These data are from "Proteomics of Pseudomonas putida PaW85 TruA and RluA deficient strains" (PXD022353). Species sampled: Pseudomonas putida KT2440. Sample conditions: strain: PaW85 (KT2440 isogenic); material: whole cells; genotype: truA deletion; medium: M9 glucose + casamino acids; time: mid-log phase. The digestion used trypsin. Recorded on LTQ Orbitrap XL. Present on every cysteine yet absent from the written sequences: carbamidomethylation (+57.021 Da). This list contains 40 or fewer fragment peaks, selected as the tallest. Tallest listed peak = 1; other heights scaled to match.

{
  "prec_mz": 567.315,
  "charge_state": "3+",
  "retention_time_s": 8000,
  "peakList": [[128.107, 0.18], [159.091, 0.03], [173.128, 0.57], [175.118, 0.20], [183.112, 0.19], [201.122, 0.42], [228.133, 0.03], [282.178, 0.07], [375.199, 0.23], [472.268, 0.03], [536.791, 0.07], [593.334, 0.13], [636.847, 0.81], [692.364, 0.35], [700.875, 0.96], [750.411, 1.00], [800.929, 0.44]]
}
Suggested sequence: VTVQSLEVVRVDAER
Confidence: near certain
Chemical formula: C72H126N22O25
Calculated monoisotopic mass: 1698.9264 Da
Intensity explained: 96%
Bond coverage: 9 of 14
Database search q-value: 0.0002
Source protein: Large ribosomal subunit protein uL3 (rplC, Q88QN5)
Protein positions: 170-184
Taxon: Pseudomonas putida
Identified fragments: 175.118 (y1) | 375.199 (y3) | 472.268 (y8 2+) | 536.791 (y9 2+) | 593.334 (y10 2+) | 636.847 (y11 2+) | 700.875 (y12 2+) | 750.411 (y13 2+) | 800.929 (y14 2+) | 201.122 (b2) | 692.364 (y12-NH3 2+) | 183.112 (b2-H2O) | 282.178 (b3-H2O) | 173.128 (a2) | 228.133 (int VQ)